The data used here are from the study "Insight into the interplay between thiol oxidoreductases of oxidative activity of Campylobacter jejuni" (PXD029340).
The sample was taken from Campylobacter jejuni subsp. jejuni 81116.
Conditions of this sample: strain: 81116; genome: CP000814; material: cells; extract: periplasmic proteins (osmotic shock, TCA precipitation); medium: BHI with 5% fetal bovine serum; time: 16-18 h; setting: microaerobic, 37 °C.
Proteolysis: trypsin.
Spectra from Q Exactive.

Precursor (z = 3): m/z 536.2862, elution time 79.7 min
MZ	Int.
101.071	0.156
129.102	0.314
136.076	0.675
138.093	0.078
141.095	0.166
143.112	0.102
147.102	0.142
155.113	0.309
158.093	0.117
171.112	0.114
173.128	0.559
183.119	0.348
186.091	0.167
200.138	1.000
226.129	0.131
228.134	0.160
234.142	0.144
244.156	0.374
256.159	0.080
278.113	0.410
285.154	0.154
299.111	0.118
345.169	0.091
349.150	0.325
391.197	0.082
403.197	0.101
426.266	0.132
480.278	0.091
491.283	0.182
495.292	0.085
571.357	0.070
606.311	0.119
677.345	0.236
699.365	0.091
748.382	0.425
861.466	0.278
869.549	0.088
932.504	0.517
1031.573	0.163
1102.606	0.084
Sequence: NLYNAVALAADKESK (prob. 0.99)
Mods: none
Formula: C70H115N19O24
Share of listed intensity explained: 60%
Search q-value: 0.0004
Order taken from the database: N1-L2, K12-E13, S14-K15
Identified fragments: y2+ (234.142), y4+ (491.283), y5+ (606.311), y6+ (677.345), y7+ (748.382), y8+ (861.466), y9+ (932.504), y10+ (1031.573), y11+ (1102.606), b2+ (228.134), b3+ (391.197), y1-H2O+ (129.102), a2+ (200.138), internal-AV (171.112), internal-YN (278.113), internal-NAV (285.154), internal-YNA (349.150), imm. Y (136.076)